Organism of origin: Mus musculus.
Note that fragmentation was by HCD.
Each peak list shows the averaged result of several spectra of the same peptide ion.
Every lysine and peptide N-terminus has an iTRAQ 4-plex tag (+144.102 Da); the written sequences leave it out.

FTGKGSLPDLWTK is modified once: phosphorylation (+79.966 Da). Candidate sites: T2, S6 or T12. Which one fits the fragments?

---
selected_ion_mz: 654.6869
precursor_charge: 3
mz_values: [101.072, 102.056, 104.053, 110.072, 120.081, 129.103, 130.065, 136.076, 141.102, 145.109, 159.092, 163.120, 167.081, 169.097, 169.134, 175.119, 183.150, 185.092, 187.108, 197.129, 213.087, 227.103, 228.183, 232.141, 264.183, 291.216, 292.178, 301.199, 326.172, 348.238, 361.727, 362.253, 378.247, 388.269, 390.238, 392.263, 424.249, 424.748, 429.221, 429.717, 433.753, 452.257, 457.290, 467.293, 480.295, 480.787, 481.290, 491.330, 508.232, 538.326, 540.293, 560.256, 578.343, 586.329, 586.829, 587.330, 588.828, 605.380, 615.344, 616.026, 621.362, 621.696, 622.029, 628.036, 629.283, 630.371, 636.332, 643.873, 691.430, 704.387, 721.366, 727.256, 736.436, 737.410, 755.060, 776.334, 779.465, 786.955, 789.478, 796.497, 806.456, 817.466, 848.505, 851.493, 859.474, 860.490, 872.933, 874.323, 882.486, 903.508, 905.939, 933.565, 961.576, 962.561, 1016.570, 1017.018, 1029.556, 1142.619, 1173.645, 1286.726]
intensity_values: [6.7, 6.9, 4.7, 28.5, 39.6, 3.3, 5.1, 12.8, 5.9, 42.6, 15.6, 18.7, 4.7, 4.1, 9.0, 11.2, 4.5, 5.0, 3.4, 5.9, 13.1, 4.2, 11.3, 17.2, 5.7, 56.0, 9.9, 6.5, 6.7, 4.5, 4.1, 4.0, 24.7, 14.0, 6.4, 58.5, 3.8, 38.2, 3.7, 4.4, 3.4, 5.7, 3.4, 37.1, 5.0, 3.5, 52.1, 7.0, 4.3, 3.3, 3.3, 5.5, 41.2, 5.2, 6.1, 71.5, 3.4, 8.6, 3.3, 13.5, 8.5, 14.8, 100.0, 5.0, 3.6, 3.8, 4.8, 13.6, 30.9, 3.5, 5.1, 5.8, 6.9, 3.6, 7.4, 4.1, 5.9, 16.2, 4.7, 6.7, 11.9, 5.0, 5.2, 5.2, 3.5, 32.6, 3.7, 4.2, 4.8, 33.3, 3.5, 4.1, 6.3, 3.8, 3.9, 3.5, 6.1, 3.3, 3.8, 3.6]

It sits on S6: FTGKGS(+79.97)LPDLWTK. The signal assigned to b4++ at 361.727, b5++ at 390.238 and b5+ at 779.465 is compatible with S6 and not with T2. The fragment evidence, y2+ at 392.263, y3+ at 578.343 and y6+ at 903.508, agrees with S6 but not with T12.

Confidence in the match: 0.99
Annotated peaks: immonium F 120.081, whole tag 145.109, immonium W 159.092, int PD-CO 185.092, int PD 213.087, a1+ 264.183, y1+ 291.216, b1+ 292.178, int LPD 326.172, b4++ 361.727, b5++ 390.238, y2+ 392.263, b6-H3PO4++ 424.748, y6++ 452.257, b7-H3PO4++ 481.290, y3+ 578.343, b9-H3PO4++ 587.330, prec-H3PO4+++ 622.029, b10-H3PO4++ 643.873, y4+ 691.430, y11-H3PO4++ 736.436, b5+ 779.465, y12-H3PO4++ 786.955, y5+ 806.456, y6+ 903.508, b7-H3PO4+ 961.576, b9-H3PO4+ 1173.645, b10-H3PO4+ 1286.726